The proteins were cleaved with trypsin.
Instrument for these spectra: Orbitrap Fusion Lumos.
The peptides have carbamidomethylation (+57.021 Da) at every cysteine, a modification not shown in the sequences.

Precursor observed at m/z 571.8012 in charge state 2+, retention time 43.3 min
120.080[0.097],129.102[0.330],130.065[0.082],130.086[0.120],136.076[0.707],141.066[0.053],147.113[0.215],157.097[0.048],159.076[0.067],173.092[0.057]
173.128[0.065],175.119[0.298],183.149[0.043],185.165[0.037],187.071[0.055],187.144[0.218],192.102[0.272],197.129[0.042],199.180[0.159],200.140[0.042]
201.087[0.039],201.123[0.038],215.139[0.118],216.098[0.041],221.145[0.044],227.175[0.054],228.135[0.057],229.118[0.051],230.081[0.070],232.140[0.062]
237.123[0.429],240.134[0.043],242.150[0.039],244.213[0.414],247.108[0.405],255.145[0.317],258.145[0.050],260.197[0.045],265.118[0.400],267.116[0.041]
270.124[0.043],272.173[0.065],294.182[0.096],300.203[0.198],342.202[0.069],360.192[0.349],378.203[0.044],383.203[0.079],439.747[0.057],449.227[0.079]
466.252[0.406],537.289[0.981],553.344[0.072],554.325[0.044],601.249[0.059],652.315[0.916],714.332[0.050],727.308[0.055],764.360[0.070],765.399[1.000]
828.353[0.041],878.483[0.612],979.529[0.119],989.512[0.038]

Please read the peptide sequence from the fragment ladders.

The precursor ion (m/z 571.8012, charge 2+) has a neutral mass of 1141.588 Da.

y ladder (C-terminus first), start = water + proton (19.018):
y1 175.119: +156.101 = R
y? 466.252: +291.133 = a gap consistent with Q + Y
y? 537.289: +71.037 = A
y? 652.315: +115.026 = D
y? 765.399: +113.084 = L/I
y? 878.483: +113.084 = L/I
y? 979.529: +101.046 = T
Last y ion to whole peptide (MH+): 163.07 = Y

For the b series, read from the N-terminus and start from a proton (1.007):
b2 265.118: +264.111 = a gap consistent with T + Y
b3 378.203: +113.085 = L/I

Together the steps give YTLLDA{291.133}R, with each open stretch written as its mass. Mass does not tell L from I, so L stands for either.

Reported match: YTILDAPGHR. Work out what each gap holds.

PGH accounts for the 291.133 gap (calc. 291.133).
The peptide's calculated mass is 1141.588 Da.

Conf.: 99%
Ions assigned: y1 (175.119) | y4 (466.252) | y5 (537.289) | y6 (652.315) | y7 (765.399) | y7^2+ (383.203) | y8 (878.483) | y8^2+ (439.747) | y9 (979.529) | b2 (265.118) | b3 (378.203) | y4-NH3 (449.227) | b2-H2O (247.108) | b3-H2O (360.192) | a2 (237.123) | internal DA-CO (159.076) | internal DA (187.071) | internal TI-CO (187.144) | internal TI-H2O (197.129) | internal IL-CO (199.180) | internal LD-CO (201.123) | internal TI (215.139) | internal IL (227.175) | internal LD (229.118) | internal ILD (342.202) | Y immonium (136.076)